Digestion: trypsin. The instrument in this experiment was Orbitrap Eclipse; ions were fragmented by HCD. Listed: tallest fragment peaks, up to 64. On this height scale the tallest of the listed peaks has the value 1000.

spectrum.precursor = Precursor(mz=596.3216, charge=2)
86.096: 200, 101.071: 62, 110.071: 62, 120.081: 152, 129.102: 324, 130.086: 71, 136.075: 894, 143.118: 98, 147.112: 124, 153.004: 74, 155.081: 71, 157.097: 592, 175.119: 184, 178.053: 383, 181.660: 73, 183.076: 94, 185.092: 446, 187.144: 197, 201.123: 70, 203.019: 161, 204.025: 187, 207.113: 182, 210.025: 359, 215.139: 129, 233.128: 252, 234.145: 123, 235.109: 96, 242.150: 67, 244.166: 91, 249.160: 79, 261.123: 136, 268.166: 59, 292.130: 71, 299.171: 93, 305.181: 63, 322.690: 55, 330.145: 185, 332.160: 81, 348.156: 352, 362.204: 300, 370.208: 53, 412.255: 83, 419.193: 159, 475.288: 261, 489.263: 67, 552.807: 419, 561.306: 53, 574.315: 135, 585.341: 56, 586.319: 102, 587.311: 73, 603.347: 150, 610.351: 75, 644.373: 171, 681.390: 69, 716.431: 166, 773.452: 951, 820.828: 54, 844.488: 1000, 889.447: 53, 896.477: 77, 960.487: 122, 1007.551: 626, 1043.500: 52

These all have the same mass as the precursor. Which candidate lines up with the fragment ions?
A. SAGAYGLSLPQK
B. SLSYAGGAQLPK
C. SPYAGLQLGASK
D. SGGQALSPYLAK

Option C, SPYAGLQLGASK.

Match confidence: high
Explained peaks: 147.112 is y1 +K; 234.145 is y2 +S; 305.181 is y3 +A; 362.204 is y4 +G; 475.288 is y5 +L; 603.347 is y6 +Q; 716.431 is y7 +L; 773.452 is y8 +G; 844.488 is y9 +A; 1007.551 is y10 +Y; 552.807 is y11²⁺ +P; 185.092 is b2 +SP; 348.156 is b3 +Y; 419.193 is b4 +A; 129.102 is y1-H2O; 130.086 is y1-NH3; 585.341 is y6-H2O; 586.319 is y6-NH3; 330.145 is b3-H2O; 157.097 is a2; 587.311 is precursor-H2O²⁺; 207.113 is internal-YA-CO; 233.128 is internal-PY-CO; 235.109 is internal-YA; 242.150 is internal-LQ; 261.123 is internal-PY; 292.130 is internal-YAG; 299.171 is internal-GLQ; 332.160 is internal-PYA; 370.208 is internal-AGLQ; 412.255 is internal-GLQL; 86.096 is L/I immonium; 101.071 is Q immonium; 136.075 is Y immonium